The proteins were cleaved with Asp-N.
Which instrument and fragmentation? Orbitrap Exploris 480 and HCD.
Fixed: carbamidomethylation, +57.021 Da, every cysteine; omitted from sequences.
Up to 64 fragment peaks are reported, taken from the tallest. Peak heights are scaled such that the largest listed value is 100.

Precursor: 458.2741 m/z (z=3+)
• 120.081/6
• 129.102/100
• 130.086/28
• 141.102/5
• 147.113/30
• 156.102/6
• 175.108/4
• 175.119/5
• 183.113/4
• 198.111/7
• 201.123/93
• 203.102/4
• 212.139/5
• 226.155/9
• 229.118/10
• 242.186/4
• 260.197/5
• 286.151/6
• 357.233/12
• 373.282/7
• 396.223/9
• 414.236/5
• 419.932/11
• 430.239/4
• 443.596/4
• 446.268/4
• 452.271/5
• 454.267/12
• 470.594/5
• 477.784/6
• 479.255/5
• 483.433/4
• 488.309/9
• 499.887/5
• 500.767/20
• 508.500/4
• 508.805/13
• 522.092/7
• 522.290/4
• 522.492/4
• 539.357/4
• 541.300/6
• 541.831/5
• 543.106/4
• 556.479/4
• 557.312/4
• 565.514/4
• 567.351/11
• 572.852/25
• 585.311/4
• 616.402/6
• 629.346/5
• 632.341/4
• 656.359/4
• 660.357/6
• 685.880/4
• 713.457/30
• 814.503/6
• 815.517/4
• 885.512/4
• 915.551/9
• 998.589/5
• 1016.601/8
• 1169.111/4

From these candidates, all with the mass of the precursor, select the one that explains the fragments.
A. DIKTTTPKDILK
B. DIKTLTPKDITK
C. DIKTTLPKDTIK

The peptide is DIKTTTPKDILK (A). How many b and y ions does each candidate match? 17 for A, 6 for B and 9 for C.

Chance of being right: 99%
Fragment assignments:
129.102,y_1-H2O
130.086,y_1-NH3
147.113,y_1
175.108,internal TT-CO
201.123,a_2
203.102,internal TT
226.155,internal PK
229.118,b_2
242.186,y_2-H2O
260.197,y_2
357.233,y_6(2+)
373.282,y_3
419.932,y_11(3+)
452.271,prec-H2O(3+)
454.267,internal PKDI
488.309,y_4
500.767,b_9(2+)
508.805,y_9(2+)
541.300,b_5-H2O
557.312,b_10(2+)
567.351,internal PKDIL
572.852,y_10(2+)
616.402,y_5
660.357,b_6
713.457,y_6
814.503,y_7
885.512,b_8
915.551,y_8
998.589,y_9-H2O
1016.601,y_9